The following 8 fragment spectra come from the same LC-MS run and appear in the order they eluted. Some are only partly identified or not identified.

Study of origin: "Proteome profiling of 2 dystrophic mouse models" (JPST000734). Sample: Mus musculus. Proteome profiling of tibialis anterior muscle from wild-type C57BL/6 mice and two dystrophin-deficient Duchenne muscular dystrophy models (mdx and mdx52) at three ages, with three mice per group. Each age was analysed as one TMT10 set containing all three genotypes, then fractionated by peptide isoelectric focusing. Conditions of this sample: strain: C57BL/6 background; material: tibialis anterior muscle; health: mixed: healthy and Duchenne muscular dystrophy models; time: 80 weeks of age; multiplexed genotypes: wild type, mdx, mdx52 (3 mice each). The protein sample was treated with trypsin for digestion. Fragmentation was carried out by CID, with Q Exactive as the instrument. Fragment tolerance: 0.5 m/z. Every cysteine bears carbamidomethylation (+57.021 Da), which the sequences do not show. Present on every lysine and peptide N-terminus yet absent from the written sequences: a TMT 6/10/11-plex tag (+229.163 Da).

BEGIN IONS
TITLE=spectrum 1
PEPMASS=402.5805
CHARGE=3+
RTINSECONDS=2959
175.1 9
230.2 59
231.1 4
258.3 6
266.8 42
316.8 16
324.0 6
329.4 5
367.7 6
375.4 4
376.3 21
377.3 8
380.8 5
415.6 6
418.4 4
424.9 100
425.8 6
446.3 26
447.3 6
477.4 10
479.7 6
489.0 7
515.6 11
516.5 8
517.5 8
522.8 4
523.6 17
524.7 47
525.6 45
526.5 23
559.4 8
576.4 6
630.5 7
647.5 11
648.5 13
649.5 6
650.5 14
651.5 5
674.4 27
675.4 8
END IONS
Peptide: FQAALALSR, 90%
Peak identities: y1 = 175.1 | y3 = 375.4 | y4 = 446.3 | y5 = 559.4 | y6 = 630.5 | b3 = 576.4 | b4 = 647.5 | b5^2 = 380.8 | a2 = 477.4 | y4 M+1 = 447.3

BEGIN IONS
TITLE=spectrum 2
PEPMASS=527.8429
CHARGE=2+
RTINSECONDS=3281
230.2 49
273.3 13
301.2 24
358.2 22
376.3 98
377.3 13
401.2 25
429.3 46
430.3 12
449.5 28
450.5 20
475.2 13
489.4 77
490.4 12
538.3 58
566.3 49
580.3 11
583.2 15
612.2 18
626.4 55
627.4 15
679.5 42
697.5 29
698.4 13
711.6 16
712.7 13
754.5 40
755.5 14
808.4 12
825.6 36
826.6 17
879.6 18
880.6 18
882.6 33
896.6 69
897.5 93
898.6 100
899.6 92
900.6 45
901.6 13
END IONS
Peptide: AGLRPRR, 90%
Peak identities: y5 = 697.5 | y6 = 754.5 | b1 = 301.2 | b2 = 358.2 | b4 = 627.4 | b6 = 880.6 | a1 = 273.3 | y5 M+1 = 698.4 | y6 M+1 = 755.5

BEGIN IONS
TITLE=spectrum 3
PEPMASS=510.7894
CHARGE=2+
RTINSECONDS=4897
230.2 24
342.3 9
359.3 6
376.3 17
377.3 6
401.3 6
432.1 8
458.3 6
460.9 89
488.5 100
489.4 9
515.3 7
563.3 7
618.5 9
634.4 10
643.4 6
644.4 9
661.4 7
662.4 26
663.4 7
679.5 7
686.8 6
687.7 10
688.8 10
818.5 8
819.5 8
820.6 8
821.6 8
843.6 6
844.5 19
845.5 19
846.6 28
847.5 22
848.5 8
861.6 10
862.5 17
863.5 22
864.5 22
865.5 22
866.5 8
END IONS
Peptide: EVM(+15.99)GALR, 70%; DLM(+15.99)GALR, 15%; NGNFALR, 5%
More than one peptide fits the precursor and some of the fragments.
Peak identities for the leading candidate: y5 = 563.3 | b2 = 458.3 | b6 = 846.6 | y3-NH3 = 342.3 | b4-H2O = 644.4 | y6 or b4 = 662.4

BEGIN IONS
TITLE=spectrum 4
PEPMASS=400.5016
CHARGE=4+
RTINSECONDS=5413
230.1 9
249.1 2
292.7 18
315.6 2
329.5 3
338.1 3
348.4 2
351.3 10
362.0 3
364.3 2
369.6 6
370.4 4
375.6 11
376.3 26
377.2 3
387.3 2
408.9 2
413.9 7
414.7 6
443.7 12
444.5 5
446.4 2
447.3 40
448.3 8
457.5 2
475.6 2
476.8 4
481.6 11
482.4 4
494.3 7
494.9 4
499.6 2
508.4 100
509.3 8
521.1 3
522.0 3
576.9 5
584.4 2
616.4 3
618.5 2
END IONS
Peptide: AKDIEHAK, 99%
Peak identities: y1 = 376.3 | y2 = 447.3 | y3 = 584.4 | y3^2 = 292.7 | y5^2 = 413.9 | b4^2 = 443.7 | b5^2 = 508.4 | y1 M+1 = 377.2 | y2 M+1 = 448.3

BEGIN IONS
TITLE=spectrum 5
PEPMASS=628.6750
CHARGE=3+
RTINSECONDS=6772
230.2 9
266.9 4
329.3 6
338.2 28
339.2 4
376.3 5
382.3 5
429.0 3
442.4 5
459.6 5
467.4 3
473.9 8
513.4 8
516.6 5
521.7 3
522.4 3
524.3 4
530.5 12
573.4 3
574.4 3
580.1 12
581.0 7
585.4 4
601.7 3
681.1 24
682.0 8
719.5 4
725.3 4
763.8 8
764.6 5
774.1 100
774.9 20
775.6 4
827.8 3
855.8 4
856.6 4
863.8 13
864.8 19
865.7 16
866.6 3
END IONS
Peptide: KCQALVSDADYR, 95%
Peak identities: y2 = 338.2 | y4 = 524.3 | b4^2 = 473.9 | b5^2 = 530.5 | b6^2 = 580.1 | b8^2 = 681.1 | b10^2 = 774.1 | a2 = 719.5

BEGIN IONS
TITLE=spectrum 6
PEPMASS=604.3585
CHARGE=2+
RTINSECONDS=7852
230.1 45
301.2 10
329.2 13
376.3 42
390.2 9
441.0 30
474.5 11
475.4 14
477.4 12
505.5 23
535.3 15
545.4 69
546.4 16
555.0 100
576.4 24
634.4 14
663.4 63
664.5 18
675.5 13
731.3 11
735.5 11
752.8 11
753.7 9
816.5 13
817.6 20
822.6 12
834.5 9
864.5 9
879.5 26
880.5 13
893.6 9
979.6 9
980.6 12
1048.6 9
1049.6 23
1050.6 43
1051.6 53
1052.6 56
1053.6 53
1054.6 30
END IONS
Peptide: IMAEGTK, 90%
Peak identities: y1 = 376.3 | y2 = 477.4 | y4 = 663.4 | b2 = 474.5 | b3 = 545.4 | b5 = 731.3 | b3 M+1 = 546.4 | y4 M+1 = 664.5

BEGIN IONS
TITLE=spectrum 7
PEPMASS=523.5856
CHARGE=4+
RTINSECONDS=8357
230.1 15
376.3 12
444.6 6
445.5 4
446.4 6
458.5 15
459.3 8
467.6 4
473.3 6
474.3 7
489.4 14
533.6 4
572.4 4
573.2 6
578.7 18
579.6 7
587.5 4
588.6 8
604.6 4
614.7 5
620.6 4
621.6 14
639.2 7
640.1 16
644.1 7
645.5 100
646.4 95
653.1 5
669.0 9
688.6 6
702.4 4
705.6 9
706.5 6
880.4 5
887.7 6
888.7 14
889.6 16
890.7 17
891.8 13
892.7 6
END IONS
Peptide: VGFLSSLLPQSKK, 60%; DELNWKKLK as its M+1 isotope, 10%
More than one peptide fits the precursor and some of the fragments.
Peak identities for the leading candidate: y1 = 376.3 | b9^2 = 572.4 | b7-H2O^2 = 458.5

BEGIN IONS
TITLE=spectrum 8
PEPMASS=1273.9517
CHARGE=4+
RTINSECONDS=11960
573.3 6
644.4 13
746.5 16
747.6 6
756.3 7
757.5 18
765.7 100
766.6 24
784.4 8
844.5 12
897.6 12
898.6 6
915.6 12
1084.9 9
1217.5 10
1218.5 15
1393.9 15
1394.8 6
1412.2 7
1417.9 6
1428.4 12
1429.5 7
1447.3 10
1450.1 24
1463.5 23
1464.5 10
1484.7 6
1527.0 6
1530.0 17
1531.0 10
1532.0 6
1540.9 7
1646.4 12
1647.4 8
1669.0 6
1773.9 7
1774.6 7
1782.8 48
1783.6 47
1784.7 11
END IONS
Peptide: NTAGAISAPSESTGTIICKDEYEAPTIVLDPTIKDGLTVK, 90%
Peak identities: y5 = 746.5 | y10 = 1530.0 | y10^2 = 765.7 | y16^2 = 1084.9 | b4 = 573.3 | b5 = 644.4 | b6 = 757.5 | b7 = 844.5 | b8 = 915.6 | b20^2 = 1217.5 | b24^2 = 1463.5 | b30^2 = 1782.8 | b35^3 = 1450.1 | b8-H2O = 897.6 | y5 M+1 = 747.6 | y10 M+1 = 1531.0